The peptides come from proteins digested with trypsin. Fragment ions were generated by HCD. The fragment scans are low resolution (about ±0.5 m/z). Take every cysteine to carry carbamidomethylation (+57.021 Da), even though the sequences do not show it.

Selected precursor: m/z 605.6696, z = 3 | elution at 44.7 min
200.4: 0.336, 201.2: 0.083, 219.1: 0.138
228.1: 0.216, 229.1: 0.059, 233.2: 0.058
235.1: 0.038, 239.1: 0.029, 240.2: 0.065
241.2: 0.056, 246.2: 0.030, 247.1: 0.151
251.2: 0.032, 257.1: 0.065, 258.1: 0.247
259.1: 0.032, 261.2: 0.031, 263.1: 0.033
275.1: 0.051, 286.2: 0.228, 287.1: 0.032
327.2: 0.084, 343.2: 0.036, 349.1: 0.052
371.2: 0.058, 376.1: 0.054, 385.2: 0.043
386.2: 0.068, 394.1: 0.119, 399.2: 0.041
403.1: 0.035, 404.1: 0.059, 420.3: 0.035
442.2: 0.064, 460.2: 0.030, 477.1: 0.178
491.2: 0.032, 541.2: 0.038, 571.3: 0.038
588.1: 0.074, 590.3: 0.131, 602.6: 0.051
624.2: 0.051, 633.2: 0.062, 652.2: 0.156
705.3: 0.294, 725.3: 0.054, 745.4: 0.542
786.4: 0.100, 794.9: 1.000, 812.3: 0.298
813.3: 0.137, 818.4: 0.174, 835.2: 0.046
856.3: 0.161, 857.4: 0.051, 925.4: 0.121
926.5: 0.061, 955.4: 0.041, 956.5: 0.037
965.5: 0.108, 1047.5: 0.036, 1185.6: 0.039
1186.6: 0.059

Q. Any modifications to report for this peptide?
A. None.

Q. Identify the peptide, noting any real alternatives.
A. NIVWVRPFAVTEQQK (very strong, 99%)

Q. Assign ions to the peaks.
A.
- y2 +QK, 275.1
- y3 +Q, 403.1
- y9, 1047.5
- y10(2+) +R, 602.6
- y11(2+) +V, 652.2
- y12(2+) +W, 745.4
- y13(2+) +V, 794.9
- b2 +NI, 228.1
- b3 +V, 327.2
- b14(2+), 835.2
- y2-NH3, 258.1
- y3-NH3, 386.2
- a2, 200.4
- y7-NH3 or y13-NH3(2+), 786.4

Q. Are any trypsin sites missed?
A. Zero missed sites.

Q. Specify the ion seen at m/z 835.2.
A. Ion b14(2+) is the peak at m/z 835.2: the first 14 residues (NIVWVRPFAVTEQQ), charge 2+.

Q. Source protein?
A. Polyketide synthase PksL (pksL, Q05470), residues 1117 to 1131.